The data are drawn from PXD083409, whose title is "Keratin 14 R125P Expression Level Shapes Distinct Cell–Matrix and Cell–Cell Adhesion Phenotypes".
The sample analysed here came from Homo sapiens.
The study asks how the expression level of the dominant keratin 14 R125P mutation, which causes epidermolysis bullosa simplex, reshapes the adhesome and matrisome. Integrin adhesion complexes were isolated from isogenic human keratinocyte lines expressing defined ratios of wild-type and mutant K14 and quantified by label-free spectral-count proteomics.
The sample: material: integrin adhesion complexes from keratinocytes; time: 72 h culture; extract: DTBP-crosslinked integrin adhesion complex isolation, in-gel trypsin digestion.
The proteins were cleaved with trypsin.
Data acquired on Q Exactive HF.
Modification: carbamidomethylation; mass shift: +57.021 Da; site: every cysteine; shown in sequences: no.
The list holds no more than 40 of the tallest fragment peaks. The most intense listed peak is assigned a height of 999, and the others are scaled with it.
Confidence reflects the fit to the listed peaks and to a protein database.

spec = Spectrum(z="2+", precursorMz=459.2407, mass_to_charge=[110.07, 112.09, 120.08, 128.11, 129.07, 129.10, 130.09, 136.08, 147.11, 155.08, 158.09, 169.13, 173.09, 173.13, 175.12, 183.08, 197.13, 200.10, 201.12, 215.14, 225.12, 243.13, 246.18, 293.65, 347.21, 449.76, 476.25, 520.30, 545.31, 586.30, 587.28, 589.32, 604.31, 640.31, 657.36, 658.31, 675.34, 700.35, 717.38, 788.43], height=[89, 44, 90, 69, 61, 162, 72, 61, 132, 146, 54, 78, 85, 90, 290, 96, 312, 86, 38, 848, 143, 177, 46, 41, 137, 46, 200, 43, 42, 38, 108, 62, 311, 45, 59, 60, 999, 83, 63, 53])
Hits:
- [Acetyl]-SLAQEATR | probable
Formula: C37H64N12O15; Theoretical neutral mass: 916.4614 Da; Precursor error: +5.9 ppm; Explained intensity: 68%; Bonds covered: 6 of 7; Order not shown by the fragments: A6-T7
Explained peaks:
y6 675.34
a2 215.14
y5 604.31
y1 175.12
y4 476.25
b2 243.13
int(AT-H2O) 155.08
b2-H2O 225.12
y3 347.21
y5-NH3 587.28
int(AQ) 200.10
int(AT) 173.09
y6-NH3 658.31
y1-NH3 158.09
y7 788.43
imm. R-NH3 112.09
y5-H2O^2+ 293.65
y5-H2O 586.30